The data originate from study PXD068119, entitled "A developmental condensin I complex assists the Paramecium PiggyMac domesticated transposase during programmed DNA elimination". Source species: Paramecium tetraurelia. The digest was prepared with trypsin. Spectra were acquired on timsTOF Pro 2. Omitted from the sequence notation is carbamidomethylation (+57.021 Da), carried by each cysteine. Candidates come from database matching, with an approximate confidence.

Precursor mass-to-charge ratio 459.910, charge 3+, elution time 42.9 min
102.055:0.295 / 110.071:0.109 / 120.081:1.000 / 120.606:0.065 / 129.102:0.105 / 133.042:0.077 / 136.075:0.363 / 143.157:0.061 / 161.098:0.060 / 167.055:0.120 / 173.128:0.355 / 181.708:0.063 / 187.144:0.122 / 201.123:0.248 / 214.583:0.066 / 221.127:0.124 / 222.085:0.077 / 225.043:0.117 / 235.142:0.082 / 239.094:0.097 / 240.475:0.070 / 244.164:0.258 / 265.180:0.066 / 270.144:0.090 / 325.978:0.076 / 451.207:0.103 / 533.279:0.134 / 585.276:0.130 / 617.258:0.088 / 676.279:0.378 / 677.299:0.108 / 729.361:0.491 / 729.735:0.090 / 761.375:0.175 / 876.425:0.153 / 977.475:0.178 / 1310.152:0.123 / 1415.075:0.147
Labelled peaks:
244.164: y2
729.361: y7
876.425: y8
977.475: y9
201.123: b2
129.102: y1-H2O
270.144: b3-H2O
173.128: a2
110.071: immonium H
120.081: immonium F
Leading candidate: LSSITFGGSFHPK
Assignment confidence: very likely
Theoretical neutral mass: 1376.7089 Da
Explained intensity: 46%
Cleavages seen: 5 of 12